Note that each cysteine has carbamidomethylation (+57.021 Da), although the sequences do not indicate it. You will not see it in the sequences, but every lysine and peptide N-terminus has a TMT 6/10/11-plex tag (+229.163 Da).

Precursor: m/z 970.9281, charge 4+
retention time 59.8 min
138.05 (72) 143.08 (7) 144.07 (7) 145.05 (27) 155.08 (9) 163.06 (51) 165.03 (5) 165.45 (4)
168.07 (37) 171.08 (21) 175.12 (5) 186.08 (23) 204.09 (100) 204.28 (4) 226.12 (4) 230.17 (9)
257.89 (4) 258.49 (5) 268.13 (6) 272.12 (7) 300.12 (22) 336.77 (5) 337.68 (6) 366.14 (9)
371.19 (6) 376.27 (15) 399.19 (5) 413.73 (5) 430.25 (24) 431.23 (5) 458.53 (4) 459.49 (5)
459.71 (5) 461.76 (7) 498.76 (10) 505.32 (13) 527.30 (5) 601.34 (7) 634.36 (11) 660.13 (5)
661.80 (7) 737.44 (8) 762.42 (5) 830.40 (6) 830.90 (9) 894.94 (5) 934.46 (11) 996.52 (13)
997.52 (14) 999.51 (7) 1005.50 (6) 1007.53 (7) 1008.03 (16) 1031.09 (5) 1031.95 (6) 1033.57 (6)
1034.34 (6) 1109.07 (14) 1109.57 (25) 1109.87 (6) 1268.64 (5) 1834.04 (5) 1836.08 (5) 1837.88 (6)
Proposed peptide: AEPPLN[+1864.6342]ASAGDQEEK at M+2 - probable, 90%
Modified residues: an N-glycan of composition HexNAc2Hex9 on N6 | Formula: C150[13C]8H258N22[15N]2O86 | Share of listed intensity explained: 53% | Cleavages seen: 9 of 14 | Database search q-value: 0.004 | Protein match: Hypoxia up-regulated protein 1 (Hyou1, Q9JKR6) | Protein positions: 926-940 | Organism: Mus musculus | Observed mass: 3879.683 Da (M+2 peak)
Fragment matches:
204.09	ox HexNAc
138.05	ox HexNAc fragment
168.07	ox HexNAc-2H2O
1109.57	Y1²⁺ 13C
430.25	b2
186.08	ox HexNAc-H2O
1008.03	Y0²⁺ 13C
376.27	y1
1109.07	Y1²⁺
505.32	y2
934.46	y6
634.36	y3
366.14	ox HexHexNAc
230.17	whole tag
737.44	b5
144.07	ox HexNAc fragment
1007.53	Y0²⁺
1005.50	y7
527.30	b3
762.42	y4

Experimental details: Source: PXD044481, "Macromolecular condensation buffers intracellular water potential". Sample organism: Mus musculus. Recorded for this sample: material: primary lung fibroblasts; tmt channels: control, hypoosmotic, hyperosmotic, low temperature, high temperature (duplicates) mixed in one run. Cleaved with trypsin. Spectra were recorded on Q Exactive using HCD fragmentation.